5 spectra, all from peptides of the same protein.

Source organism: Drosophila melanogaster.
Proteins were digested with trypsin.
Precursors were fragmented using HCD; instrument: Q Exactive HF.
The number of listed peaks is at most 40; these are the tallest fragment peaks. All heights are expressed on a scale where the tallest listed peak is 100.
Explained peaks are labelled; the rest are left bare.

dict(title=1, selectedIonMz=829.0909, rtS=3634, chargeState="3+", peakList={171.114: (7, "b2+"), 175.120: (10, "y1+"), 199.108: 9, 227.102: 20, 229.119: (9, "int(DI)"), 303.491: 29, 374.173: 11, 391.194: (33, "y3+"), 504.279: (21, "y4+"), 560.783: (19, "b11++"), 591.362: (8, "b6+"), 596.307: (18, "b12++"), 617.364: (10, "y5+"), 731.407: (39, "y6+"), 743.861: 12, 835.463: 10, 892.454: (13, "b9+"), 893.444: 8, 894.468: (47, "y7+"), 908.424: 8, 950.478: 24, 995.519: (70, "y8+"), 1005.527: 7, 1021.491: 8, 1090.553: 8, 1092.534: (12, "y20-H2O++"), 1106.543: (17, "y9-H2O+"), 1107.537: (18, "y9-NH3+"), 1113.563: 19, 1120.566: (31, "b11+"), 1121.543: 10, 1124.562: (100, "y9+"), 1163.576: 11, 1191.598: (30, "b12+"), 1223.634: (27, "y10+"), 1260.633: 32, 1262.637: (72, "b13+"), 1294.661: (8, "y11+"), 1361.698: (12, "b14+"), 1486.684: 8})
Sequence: VAIGIHGEDIDAAVETYNLLSER (almost certain, 99%)

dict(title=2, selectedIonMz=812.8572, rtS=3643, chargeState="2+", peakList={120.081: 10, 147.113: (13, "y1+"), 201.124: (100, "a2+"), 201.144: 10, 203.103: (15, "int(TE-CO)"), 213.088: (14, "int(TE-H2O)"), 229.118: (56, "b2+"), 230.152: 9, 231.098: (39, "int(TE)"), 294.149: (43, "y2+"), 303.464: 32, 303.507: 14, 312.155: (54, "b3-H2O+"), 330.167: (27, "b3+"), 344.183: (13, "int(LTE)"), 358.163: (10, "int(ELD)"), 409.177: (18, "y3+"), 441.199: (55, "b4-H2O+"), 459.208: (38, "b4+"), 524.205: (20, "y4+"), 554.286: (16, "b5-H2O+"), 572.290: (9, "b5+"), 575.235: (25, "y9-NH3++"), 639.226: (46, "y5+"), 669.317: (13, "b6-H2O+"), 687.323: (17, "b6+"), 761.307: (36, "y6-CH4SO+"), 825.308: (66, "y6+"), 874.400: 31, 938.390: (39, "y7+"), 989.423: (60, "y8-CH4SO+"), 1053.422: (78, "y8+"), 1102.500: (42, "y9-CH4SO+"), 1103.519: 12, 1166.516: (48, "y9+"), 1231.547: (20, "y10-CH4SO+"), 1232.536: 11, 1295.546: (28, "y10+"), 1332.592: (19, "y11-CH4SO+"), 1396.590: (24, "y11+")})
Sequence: DLTELDLWDDDM[Oxidation]K (almost certain, 99%)

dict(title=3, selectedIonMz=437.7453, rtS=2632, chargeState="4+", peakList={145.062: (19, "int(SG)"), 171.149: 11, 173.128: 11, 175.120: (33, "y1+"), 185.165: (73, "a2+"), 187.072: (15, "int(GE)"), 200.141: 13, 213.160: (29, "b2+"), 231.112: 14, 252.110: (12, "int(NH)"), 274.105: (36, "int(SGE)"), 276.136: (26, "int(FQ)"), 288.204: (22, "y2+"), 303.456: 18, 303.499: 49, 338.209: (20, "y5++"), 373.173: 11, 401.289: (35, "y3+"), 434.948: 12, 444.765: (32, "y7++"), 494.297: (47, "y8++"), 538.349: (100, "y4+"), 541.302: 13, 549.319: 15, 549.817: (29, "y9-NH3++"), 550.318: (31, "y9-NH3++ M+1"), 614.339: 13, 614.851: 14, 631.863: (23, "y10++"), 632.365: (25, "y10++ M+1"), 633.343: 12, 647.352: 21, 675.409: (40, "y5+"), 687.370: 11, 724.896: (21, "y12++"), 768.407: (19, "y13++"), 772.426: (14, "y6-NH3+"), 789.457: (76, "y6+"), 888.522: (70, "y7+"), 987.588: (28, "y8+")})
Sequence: VLSGEFQVVNHHLLR (almost certain, 99%)

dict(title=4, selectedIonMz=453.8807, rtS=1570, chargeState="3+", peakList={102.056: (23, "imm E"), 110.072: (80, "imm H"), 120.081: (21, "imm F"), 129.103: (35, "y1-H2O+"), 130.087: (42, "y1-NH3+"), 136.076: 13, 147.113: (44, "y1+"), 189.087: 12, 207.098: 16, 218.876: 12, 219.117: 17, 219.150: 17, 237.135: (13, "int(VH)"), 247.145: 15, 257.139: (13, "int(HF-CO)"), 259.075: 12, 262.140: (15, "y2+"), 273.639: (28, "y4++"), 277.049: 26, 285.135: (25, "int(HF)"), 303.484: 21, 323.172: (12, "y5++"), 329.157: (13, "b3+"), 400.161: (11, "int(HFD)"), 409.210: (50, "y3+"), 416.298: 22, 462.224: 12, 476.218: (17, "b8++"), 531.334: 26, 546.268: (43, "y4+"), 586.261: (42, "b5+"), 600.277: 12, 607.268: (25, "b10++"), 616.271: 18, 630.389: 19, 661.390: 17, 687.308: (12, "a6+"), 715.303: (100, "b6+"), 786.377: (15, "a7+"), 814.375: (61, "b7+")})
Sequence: DGRQEEVHFDK (almost certain, 99%)

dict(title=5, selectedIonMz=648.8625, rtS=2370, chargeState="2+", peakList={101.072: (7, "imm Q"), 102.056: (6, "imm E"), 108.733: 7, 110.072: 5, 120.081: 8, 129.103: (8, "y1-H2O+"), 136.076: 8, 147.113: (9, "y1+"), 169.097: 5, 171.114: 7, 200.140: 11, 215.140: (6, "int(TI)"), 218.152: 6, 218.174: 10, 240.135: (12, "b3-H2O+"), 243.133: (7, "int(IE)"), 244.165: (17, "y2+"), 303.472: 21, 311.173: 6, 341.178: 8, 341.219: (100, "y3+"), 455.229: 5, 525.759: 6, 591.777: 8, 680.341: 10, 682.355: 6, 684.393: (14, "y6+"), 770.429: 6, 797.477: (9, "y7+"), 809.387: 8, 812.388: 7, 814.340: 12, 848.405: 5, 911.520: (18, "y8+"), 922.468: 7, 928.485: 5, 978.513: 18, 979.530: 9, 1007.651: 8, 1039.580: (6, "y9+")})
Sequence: GSIQNIETIPPK (almost certain, 99%)

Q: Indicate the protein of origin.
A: Ribonucleoside-diphosphate reductase large subunit (RnrL, P48591).

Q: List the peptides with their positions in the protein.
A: DGRQEEVHFDK (18-28), VAIGIHGEDIDAAVETYNLLSER (185-207), VLSGEFQVVNHHLLR (640-654), DLTELDLWDDDMK (655-667), GSIQNIETIPPK (675-686).

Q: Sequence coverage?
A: The sequence coverage is 74 of 812 residues, equal to 9%.